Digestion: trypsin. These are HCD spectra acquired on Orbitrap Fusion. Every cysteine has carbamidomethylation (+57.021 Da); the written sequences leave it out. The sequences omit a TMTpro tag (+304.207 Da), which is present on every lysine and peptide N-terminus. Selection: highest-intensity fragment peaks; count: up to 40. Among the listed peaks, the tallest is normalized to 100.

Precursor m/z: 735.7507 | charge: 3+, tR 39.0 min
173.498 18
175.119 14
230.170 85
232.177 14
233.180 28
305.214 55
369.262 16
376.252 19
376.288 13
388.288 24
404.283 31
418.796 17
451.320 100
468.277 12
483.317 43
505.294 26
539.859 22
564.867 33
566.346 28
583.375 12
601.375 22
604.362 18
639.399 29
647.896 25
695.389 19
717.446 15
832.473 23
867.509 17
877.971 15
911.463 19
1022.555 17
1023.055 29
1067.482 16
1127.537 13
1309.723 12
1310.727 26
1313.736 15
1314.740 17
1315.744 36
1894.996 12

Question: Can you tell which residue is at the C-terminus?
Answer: K (lysine).

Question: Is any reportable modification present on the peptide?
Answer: No, none.

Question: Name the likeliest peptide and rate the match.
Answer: KVELSESEEDK
ID confidence: 99%
Could also be: none close

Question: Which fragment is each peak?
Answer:
* 305.214 = cleaved tag
* 369.262 = b1++
* 418.796 = b2++
* 451.320 = y1+
* 483.317 = b3++
* 539.859 = b4++
* 566.346 = y2+
* 583.375 = b5++
* 647.896 = b6++
* 695.389 = y3+
* 877.971 = b10++
* 911.463 = y5+
* 1127.537 = y7+